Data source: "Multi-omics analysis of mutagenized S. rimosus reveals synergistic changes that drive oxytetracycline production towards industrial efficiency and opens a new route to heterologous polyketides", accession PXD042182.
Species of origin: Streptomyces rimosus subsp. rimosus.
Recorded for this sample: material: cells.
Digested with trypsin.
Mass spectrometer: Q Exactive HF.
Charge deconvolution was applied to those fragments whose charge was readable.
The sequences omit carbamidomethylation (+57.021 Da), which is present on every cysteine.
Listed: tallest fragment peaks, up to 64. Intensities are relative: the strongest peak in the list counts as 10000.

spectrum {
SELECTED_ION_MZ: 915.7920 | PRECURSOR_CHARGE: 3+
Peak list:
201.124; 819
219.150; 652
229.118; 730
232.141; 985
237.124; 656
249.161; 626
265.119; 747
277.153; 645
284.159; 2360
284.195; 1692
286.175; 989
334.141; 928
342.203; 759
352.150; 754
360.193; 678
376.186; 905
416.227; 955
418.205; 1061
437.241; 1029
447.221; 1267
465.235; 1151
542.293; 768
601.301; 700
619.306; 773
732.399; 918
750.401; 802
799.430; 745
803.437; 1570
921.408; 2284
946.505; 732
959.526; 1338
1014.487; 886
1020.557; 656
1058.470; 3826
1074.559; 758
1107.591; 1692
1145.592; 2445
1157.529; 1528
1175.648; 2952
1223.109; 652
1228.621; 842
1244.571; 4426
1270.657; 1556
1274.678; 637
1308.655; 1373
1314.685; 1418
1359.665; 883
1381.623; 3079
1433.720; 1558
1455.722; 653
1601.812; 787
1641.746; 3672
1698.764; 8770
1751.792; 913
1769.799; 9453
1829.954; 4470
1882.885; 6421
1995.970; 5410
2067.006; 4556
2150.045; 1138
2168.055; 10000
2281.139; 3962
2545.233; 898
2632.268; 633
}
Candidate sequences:
1. ISTYITALIAGPYHSVHSTWEGEGR 99%
Mods: none | Monoisotopic mass: 2744.3558 Da | Matched intensity: 69% | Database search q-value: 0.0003 | Protein's organism: Streptomyces rimosus | Measured neutral mass: 2744.354 Da | Residues the ladder does not order: T3-Y4, P12-Y13, S18-E21, G22-E23, G24-R25
Annotation: 201.124 (b2), 232.141 (y2), 249.161 (int(YI-CO)), 265.119 (y5-H2O++), 277.153 (int(YI)), 284.159 (b3-H2O), 286.175 (int(ITA)), 334.141 (int(STY-H2O)), 352.150 (int(STY)), 418.205 (y4), 437.241 (a4), 447.221 (b4-H2O), 465.235 (b4), 732.399 (b7-H2O), 750.401 (b7), 921.408 (y8), 1058.470 (y9), 1157.529 (y10), 1244.571 (y11), 1381.623 (y12), 1641.746 (y14), 1698.764 (y15), 1751.792 (y16-H2O), 1769.799 (y16), 1882.885 (y17), 1995.970 (y18), 2067.006 (y19), 2150.045 (y20-H2O), 2168.055 (y20), 2281.139 (y21), 2545.233 (y23), 2632.268 (y24)